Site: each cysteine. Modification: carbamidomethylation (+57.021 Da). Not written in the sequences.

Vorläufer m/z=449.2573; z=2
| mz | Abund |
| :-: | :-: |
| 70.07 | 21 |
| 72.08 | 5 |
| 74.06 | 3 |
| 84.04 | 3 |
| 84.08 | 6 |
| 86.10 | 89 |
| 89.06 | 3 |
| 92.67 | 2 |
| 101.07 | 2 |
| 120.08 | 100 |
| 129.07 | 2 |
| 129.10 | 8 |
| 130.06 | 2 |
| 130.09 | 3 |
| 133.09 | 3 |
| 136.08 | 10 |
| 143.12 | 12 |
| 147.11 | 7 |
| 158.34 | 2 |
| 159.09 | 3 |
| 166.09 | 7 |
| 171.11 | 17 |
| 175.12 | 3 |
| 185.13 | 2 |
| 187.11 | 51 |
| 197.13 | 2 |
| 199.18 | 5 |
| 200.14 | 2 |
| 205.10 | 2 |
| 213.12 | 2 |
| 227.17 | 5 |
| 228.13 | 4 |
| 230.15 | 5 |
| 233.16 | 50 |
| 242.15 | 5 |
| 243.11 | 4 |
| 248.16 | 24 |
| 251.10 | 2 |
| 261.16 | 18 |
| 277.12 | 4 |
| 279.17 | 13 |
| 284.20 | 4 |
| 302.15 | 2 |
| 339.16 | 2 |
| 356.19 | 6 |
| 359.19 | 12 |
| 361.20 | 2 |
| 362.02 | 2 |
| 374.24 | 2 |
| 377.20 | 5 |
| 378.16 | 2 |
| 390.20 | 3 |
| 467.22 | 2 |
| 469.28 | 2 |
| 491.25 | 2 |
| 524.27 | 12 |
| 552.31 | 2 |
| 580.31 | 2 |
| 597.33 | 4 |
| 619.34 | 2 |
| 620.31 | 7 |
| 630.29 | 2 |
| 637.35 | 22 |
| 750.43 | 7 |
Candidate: FLLFETK
Reliability: 99%
Other candidates: none
Theoretical neutral mass: 896.5008 Da
Precursor error: -0.8 ppm
Explained intensity: 64%
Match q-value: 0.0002
Source protein: Complement C1q tumor necrosis factor-related protein 3 (C1QTNF3, Q9BXJ4)
Location: 240-246
Neutral mass: 896.500 Da
Specificity: one end was not made by the enzyme
Labelled peaks: immonium F 120.08 | immonium L/I 86.10 | a2 233.16 | y2 248.16 | y5 637.35 | b2 261.16 | y4 524.27 | y3-H2O 359.19 | y1-H2O 129.10 | y1 147.11 | y6 750.43 | immonium K-NH3 84.08 | int LL-CO 199.18 | y2-H2O 230.15 | y3 377.20 | int LL 227.17 | int FE 277.12 | int LFE 390.20 | y1-NH3 130.09 | immonium E-H2O 84.04 | immonium T 74.06 | int FET 378.16 | b3 374.24 | y5-H2O 619.34 | int LFET 491.25

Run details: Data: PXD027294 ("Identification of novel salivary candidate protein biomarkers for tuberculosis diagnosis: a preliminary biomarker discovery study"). The sample derives from Homo sapiens. Recorded for this sample: material: saliva. Proteins were cut into peptides with trypsin. Fragmentation by HCD; spectra measured on Q Exactive.